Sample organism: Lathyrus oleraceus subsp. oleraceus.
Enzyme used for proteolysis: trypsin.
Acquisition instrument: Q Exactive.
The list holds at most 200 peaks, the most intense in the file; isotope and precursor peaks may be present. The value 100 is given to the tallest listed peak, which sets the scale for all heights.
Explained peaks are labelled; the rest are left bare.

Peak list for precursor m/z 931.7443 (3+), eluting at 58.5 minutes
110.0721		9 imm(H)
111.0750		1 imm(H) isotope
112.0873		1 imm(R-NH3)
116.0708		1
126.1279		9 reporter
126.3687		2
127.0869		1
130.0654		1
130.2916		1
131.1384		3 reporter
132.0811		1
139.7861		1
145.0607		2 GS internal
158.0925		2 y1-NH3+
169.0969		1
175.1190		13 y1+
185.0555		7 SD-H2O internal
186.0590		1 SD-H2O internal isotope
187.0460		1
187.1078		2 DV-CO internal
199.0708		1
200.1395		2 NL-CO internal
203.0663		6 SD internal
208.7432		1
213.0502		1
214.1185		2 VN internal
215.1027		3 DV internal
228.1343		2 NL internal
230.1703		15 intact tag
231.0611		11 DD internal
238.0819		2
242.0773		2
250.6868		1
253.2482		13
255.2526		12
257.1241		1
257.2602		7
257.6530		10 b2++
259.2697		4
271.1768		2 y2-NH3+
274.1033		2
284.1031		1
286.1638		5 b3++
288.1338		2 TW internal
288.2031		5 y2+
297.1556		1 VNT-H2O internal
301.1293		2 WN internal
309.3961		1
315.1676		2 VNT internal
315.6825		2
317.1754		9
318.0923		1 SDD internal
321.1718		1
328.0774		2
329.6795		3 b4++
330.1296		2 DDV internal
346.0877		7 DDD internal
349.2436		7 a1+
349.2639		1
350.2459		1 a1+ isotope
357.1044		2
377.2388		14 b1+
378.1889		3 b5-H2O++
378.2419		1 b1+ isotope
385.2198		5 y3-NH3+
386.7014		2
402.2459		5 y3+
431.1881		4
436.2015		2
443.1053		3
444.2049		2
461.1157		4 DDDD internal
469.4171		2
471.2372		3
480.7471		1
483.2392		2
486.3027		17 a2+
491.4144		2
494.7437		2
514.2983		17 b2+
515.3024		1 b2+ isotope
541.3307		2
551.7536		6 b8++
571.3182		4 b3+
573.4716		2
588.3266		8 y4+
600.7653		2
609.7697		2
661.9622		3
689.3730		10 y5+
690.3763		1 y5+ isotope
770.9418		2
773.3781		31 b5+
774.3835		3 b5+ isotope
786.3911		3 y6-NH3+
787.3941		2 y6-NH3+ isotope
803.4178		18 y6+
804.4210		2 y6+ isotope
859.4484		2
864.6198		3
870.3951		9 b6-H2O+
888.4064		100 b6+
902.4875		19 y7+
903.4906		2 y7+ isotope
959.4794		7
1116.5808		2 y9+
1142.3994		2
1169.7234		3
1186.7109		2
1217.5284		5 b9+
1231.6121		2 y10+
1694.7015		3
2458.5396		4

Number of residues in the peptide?
Number of residues: 22.

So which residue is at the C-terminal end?
R, that is, arginine.

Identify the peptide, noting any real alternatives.
(+229.16)-FHGSDDVDDDDDDDVVNTWNLR
ID confidence: 0.99

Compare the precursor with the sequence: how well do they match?
With a calculated m/z of 931.7406, the error comes to +3.9 ppm.